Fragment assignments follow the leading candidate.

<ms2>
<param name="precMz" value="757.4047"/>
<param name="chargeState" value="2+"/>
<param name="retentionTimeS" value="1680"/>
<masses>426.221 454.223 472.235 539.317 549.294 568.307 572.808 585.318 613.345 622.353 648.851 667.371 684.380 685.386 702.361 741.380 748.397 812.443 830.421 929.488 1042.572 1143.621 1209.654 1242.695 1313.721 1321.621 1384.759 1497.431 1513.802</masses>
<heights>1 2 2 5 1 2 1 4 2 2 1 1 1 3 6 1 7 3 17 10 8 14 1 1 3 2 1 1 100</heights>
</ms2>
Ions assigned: 426.221 -> y3, 454.223 -> b5-H2O, 472.235 -> b5, 585.318 -> b6, 648.851 -> y11-NH3²⁺, 684.380 -> b7, 702.361 -> y5, 748.397 -> parent-H2O²⁺, 812.443 -> b8, 830.421 -> y6, 929.488 -> y7, 1042.572 -> y8, 1143.621 -> y9, 1242.695 -> y10, 1313.721 -> y11, 1384.759 -> y12, 1513.802 -> parent
First choice: EAAVTLVQYINHR 99%
Modified residues: none
Formula: C67H108N20O20
Calculated mass: 1512.8049 Da
Precursor mass error: -6.6 ppm
Intensity explained: 89%
Bond coverage: 9 of 12
Organism: Periconia digitata
Observed mass: 1512.795 Da

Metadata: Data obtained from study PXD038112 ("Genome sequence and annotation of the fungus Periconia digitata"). Origin (species): Periconia digitata. Digestion: trypsin. The mass spectrometer was timsTOF Pro.